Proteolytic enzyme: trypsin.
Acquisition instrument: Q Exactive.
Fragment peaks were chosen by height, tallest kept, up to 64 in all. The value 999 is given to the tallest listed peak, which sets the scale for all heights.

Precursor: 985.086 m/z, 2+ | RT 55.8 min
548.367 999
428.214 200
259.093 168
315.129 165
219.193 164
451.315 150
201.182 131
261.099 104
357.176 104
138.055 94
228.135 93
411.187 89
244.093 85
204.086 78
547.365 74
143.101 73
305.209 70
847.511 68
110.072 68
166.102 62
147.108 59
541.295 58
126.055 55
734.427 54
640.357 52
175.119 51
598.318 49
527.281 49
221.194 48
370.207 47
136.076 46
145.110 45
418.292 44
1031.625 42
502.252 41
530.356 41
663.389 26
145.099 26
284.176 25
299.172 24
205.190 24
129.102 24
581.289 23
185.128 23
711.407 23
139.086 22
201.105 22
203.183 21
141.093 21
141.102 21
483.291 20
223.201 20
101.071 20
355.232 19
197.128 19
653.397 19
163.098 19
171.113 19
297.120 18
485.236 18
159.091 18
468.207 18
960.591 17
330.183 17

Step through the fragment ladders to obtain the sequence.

The precursor appears at m/z 985.086 with charge 2+; its neutral mass is 1968.157 Da.

y ladder as read from the C-terminus, with water plus a proton (19.018) as the base:
y1 451.315: +432.297 = K(+304.21)
y2 548.367: +97.052 = P
y3 663.389: +115.022 = D
y4 734.427: +71.038 = A
y5 847.511: +113.084 = L/I
y6 960.591: +113.080 = L/I
y7 1031.625: +71.034 = A
Step from the last y ion to MH+: 937.54 = an open gap

b series from the N-terminal end, starting value H+ (1.007):
b2 228.135: +227.128 = maybe A + R, or L/I + N, or Q + V; order not shown
b3 357.176: +129.041 = E
b4 428.214: +71.038 = A
b5 541.295: +113.081 = L/I
b6 640.357: +99.062 = V
b7 711.407: +71.050 = A

Across the two ladders, b 711.407 to the complement of y 1031.625: 227.14 = maybe A + R, or L/I + N, or Q + V; order not shown

From these steps alone: <gap 227.128>EALVA<gap 227.14>ALLADPK(+304.21). I and L are not distinguished.

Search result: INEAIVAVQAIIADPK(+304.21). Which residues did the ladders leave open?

227.128 Da is IN, whose residues add up to 227.127.
227.14 Da is VQ, whose residues add up to 227.127.
Peptide mass: 1968.156 Da (calculated).

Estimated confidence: 0.99
Fragment annotation: 101.071 Q immonium | 171.113 int. VA | 185.128 int. AI | 228.135 b2 | 244.093 int. NE | 297.120 int. NEA-H2O | 299.172 int. AVQ | 305.209 whole tag | 315.129 int. NEA | 355.232 int. AIVA | 357.176 b3 | 370.207 int. AVQA | 411.187 b4-NH3 | 428.214 b4 | 451.315 y1 | 530.356 y2-H2O | 541.295 b5 | 548.367 y2 | 640.357 b6 | 663.389 y3 | 711.407 b7 | 734.427 y4 | 847.511 y5 | 960.591 y6 | 1031.625 y7